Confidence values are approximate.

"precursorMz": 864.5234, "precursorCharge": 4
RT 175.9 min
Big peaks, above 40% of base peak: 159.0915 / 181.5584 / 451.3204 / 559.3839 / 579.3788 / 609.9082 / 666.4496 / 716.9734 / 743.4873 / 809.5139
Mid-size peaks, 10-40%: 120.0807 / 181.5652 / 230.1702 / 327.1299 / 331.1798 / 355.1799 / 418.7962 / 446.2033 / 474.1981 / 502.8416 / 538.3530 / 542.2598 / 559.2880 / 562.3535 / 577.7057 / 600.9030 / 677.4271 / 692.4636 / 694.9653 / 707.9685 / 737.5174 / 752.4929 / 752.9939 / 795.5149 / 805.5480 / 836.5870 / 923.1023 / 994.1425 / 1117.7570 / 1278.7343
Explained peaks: 120.0807 (immonium F); 159.0915 (immonium W); 327.1299 (internal-PDN); 418.7962 (b2^2); 451.3204 (y1); 474.1981 (internal-FPDN); 502.8416 (b4^2); 559.3839 (b5^2); 562.3535 (y2-NH3); 579.3788 (y2); 600.9030 (b6-H2O^2); 609.9082 (b6^2); 666.4496 (b7^2); 692.4636 (y3); 707.9685 (b8-H2O^2); 716.9734 (b8^2); 737.5174 (b1); 743.4873 (b9-H2O^2); 752.4929 (b9^2); 752.9939 (b9^2+i); 805.5480 (y4); 809.5139 (b10^2); 836.5870 (b2); 1117.7570 (b5); 1278.7343 (y8)
Sequence: [TMTpro]-K[TMTpro]VPAITLTANIIWFPDNFLIQK[TMTpro] 99%
Formula: C147[13C]21H267N31[15N]6O39; Backbone bonds with an ion: 14 of 21; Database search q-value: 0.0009; Protein: WASH complex subunit 4 (WASHC4, Q2M389); Order not shown by the fragments: P3-A4, I11-F14, P15-F18

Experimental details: Derived from Homo sapiens. Sample conditions: strain: HEK293T; material: cell lysate; extract: DBIA-labelled cysteine peptides, streptavidin enrichment. Enzymatic digestion was performed using trypsin. Data were collected with HCD fragmentation on Orbitrap Eclipse.